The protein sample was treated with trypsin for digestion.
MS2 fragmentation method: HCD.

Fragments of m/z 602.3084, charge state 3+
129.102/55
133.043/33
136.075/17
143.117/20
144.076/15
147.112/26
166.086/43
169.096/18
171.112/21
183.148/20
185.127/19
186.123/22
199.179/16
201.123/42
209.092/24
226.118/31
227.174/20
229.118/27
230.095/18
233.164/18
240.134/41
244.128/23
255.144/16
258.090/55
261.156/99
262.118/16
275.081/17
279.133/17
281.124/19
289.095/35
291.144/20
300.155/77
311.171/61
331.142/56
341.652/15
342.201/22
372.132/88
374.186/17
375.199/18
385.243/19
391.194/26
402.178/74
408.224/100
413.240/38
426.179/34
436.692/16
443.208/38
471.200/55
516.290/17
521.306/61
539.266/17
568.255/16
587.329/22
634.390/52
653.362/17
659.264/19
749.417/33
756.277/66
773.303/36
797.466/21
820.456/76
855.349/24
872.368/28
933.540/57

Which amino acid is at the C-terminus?
It is lysine (K).

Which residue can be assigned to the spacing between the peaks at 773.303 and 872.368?
Measured gap 99.065 versus residue mass 99.068: a match to valine (V).

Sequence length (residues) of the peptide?
Number of residues: 16.

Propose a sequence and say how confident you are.
1. IGC(cam)APC(cam)NVIADILFNK [high, 99%]

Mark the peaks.
129.102 y1-H2O+; 133.043 C(cam) immonium; 143.117 a2+; 147.112 y1+; 169.096 AP internal; 171.112 b2+; 185.127 IA internal; 199.179 IL-CO internal; 201.123 DI-CO internal; 227.174 IL internal; 229.118 DI internal; 230.095 PC(cam)-CO internal; 244.128 y2-NH3+; 258.090 PC(cam) internal; 261.156 y2+; 262.118 FN internal; 275.081 C(cam)N internal; 289.095 GC(cam)A internal; 300.155 IAD internal; 331.142 b3+; 342.201 DIL internal; 372.132 PC(cam)N internal; 374.186 a4+; 375.199 LFN internal; 391.194 y3-NH3+; 402.178 b4+; 408.224 y3+; 413.240 IADI internal; 471.200 PC(cam)NV internal; 521.306 y4+; 634.390 y5+; 659.264 b6+; 749.417 y6+; 756.277 b7-NH3+; 773.303 b7+; 820.456 y7+; 855.349 b8-NH3+; 872.368 b8+; 933.540 y8+

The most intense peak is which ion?
mz=408.224; ion=y3+; description=the last 3 residues (FNK), charge 1+